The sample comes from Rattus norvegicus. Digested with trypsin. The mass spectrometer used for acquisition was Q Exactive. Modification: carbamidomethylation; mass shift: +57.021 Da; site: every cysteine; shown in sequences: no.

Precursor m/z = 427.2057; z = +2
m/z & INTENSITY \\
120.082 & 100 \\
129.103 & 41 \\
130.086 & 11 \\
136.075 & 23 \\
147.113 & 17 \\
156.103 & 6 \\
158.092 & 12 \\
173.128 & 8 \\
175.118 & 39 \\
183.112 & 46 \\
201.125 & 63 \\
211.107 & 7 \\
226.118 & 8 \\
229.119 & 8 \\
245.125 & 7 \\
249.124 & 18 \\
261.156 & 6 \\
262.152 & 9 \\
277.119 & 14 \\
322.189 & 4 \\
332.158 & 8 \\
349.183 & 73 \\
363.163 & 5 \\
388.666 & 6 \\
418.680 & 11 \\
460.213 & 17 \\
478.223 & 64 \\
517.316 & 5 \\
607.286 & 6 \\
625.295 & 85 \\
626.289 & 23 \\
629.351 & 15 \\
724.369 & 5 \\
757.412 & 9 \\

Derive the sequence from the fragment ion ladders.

Precursor: m/z 427.2057; charge: 2+; neutral mass: 852.397 Da.

Reading the y ions from the C-terminus, with water plus a proton (19.018) as the start:
y1 175.118: +156.100 = R
y2 262.152: +87.034 = S
y3 349.183: +87.031 = S
y4 478.223: +129.040 = E
y5 625.295: +147.072 = F
y6 724.369: +99.074 = V
Final y -> MH+: 129.04 = E

Match: EVFESSR, calculated mass 852.398 Da.

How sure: 0.99
Interpreted peaks: 120.082 = F immonium; 158.092 = y1-NH3; 175.118 = y1; 201.125 = a2; 211.107 = b2-H2O; 229.119 = b2; 245.125 = y2-NH3; 249.124 = int. FE-CO; 262.152 = y2; 277.119 = int. FE; 332.158 = y3-NH3; 349.183 = y3; 460.213 = y4-H2O; 478.223 = y4; 607.286 = y5-H2O; 625.295 = y5; 724.369 = y6